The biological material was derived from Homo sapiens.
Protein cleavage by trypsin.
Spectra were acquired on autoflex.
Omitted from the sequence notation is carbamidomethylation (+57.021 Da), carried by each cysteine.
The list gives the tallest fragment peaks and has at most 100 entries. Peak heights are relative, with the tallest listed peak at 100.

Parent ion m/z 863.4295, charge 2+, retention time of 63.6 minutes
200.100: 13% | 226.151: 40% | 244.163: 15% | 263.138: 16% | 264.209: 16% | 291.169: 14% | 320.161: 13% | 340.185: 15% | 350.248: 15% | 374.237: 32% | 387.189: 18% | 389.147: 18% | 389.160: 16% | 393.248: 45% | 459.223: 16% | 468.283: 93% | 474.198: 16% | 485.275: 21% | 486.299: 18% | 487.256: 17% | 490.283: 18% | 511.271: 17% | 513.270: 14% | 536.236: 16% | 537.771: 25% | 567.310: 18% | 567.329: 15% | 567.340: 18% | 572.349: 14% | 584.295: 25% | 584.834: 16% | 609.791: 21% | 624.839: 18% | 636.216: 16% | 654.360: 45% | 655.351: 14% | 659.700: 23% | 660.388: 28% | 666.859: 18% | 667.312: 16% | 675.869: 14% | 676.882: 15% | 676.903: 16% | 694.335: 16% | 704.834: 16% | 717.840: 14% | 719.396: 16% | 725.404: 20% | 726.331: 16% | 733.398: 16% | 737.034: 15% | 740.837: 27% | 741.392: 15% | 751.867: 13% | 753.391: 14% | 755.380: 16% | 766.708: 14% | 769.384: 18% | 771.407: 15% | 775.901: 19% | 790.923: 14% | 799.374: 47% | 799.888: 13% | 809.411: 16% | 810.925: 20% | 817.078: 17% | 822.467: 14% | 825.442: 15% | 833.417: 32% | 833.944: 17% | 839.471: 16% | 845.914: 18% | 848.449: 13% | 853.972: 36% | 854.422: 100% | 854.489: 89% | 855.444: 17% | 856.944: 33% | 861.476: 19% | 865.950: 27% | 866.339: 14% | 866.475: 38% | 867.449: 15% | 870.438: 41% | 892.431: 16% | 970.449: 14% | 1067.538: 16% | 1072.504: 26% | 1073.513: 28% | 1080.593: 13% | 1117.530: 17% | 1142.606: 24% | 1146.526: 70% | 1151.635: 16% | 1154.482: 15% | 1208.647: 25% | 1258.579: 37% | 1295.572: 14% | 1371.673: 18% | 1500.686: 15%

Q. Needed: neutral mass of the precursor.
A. 1724.844 Da [(m/z − 1.00728) × 2].

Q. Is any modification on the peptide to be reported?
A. No modification to report.

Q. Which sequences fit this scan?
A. KPELWSDNFTDFVK (near certain, 99%)

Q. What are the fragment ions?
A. 226.15 is b2, 340.19 is internal PEL, 389.15 is internal WSD, 393.25 is y3, 468.28 is b4, 609.79 is b10^2, 654.36 is b5, 667.31 is b11^2, 740.84 is b12^2, 741.39 is b6, 799.37 is y13^2, 854.42 is parent-H2O^2, 870.44 is y7, 970.45 is b8, 1072.50 is y9, 1073.51 is y9 iso1, 1117.53 is b9, 1258.58 is y10, 1371.67 is y11, 1500.69 is y12

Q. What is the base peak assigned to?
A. m/z 854.422 represents parent-H2O^2, namely the whole peptide after loss of water.

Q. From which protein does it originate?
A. Serine/threonine-protein kinase 4 (STK4, Q13043), residues 246 to 259.

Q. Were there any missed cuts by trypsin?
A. Zero.